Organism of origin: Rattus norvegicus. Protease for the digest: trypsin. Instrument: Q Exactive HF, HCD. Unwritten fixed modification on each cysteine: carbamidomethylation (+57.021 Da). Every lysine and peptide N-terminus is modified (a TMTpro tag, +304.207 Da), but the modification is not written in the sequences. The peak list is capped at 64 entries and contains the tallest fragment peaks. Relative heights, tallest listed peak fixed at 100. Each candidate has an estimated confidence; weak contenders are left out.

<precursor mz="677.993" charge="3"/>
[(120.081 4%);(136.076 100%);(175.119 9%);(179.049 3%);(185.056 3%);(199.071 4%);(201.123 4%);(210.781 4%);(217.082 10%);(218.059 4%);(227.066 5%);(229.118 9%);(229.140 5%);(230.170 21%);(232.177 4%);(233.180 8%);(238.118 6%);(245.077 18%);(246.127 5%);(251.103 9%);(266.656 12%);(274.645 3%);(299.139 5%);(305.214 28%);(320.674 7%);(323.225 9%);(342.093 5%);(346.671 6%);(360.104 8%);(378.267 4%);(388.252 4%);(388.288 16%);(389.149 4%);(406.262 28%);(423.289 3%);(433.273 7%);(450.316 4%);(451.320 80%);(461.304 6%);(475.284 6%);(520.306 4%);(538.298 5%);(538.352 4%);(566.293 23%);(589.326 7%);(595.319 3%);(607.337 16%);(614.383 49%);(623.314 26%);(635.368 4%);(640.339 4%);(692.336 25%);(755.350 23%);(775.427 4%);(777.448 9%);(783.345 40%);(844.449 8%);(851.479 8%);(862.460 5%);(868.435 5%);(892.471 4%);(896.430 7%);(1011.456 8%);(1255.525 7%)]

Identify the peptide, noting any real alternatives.
TCGCLDEDYYK (99%)

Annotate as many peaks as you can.
imm Y 136.08 | y1 451.32 | y2 614.38 | b4 783.35 | cleaved tag 305.21 | b1 406.26 | b3 623.31 | b2 566.29 | a4 755.35 | internal-DE 245.08 | internal-DE-CO 217.08 | internal-LD 229.12 | y3 777.45 | b6 1011.46 | internal-DED 360.10 | b8 1255.53 | b5 896.43 | a2 538.30 | internal-DED-H2O 342.09 | internal-DE-H2O 227.07 | a5 868.44 | internal-CLD 389.15 | internal-CG 218.06 | internal-LD-CO 201.12 | a1 378.27 | y4 892.47 | a3 595.32

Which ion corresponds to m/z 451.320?
The ion y1 gives the peak at m/z 451.320; it corresponds to the last residue (K), charge 1+.

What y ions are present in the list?
y1, y2, y3 and y4.

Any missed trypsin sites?
It has none.

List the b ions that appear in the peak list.
b1, b2, b3, b4, b5, b6 and b8.